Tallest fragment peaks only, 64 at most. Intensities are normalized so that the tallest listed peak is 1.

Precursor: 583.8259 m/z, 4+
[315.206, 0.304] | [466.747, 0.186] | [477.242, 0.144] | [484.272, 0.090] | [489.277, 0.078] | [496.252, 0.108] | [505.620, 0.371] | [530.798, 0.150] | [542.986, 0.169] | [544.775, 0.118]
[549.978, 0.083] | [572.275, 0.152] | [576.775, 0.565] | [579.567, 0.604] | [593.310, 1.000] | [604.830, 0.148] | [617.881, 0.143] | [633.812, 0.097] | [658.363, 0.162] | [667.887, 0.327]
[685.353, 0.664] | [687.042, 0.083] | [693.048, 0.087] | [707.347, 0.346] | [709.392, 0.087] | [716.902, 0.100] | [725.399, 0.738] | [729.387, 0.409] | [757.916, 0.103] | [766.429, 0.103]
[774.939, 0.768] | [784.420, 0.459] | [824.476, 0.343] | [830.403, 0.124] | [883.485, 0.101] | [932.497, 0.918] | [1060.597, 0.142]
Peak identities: 496.252 [y4+], 593.310 [y5+], 707.347 [y6+], 932.497 [y8+], 466.747 [y8++], 1060.597 [y9+], 530.798 [y9++], 725.399 [y12++], 774.939 [y13++], 824.476 [y14++], 549.978 [y14+++], 572.275 [b5+], 685.353 [b6+], 784.420 [b7+], 883.485 [b8+], 716.902 [y12-NH3++], 766.429 [y13-NH3++], 579.567 [prec-NH3++++]
Putative peptide: KQEEGIVVNKFKPKNPYTGR, probability 90%
Calculated monoisotopic mass: 2331.2699 Da
Precursor error: +2.0 ppm
Bond coverage: 9 of 19
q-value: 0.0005
Observed mass: 2331.274 Da
Residues the ladder does not order: K1-G5, N9-F11, P13-K14, Y17-R20

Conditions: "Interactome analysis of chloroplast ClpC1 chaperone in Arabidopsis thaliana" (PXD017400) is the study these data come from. The sample was taken from Arabidopsis thaliana. Sample conditions: material: rosette leaf, StrepTactin affinity eluate. Digestion was done with trypsin. Mass spectrometer: Q Exactive.